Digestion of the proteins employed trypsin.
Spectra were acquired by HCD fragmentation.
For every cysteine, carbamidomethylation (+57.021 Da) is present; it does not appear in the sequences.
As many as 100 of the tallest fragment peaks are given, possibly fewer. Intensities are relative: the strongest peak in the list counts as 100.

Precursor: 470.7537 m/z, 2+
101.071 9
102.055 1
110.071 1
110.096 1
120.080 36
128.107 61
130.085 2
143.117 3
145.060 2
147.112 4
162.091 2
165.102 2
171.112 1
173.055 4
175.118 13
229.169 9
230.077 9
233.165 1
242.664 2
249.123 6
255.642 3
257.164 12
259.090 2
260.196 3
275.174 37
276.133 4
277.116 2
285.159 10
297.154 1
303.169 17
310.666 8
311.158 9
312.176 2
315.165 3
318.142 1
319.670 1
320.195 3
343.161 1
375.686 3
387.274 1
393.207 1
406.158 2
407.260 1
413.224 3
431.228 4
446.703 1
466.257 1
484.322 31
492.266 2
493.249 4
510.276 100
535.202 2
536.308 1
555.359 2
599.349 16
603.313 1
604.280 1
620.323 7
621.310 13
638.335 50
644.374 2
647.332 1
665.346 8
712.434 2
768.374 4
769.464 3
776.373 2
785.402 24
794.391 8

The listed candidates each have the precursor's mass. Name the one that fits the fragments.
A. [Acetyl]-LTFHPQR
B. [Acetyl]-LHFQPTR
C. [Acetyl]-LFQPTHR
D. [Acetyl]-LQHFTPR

Answer: C, [Acetyl]-LFQPTHR. Matches (b and y ions) = 5 for A, 4 for B, 11 for C and 3 for D.

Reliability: confident
Marked peaks:
101.071 → imm. Q
110.071 → imm. H
120.080 → imm. F
128.107 → a1
175.118 → y1
255.642 → y4^2
275.174 → a2
276.133 → internal FQ
285.159 → b2-18
303.169 → b2
310.666 → y5-18^2
311.158 → y5-17^2
312.176 → y2
319.670 → y5^2
393.207 → y6^2
413.224 → y3
431.228 → b3
492.266 → y4-18
493.249 → y4-17
510.276 → y4
620.323 → y5-18
621.310 → y5-17
638.335 → y5
768.374 → y6-17
785.402 → y6
Further peaks fit a co-eluting peptide: DGGIDPLVR, 2+, precursor 471.26. Ions: b2 173.055, b3 230.077, b4 343.161, y4 484.322, y5 599.349, y6 712.434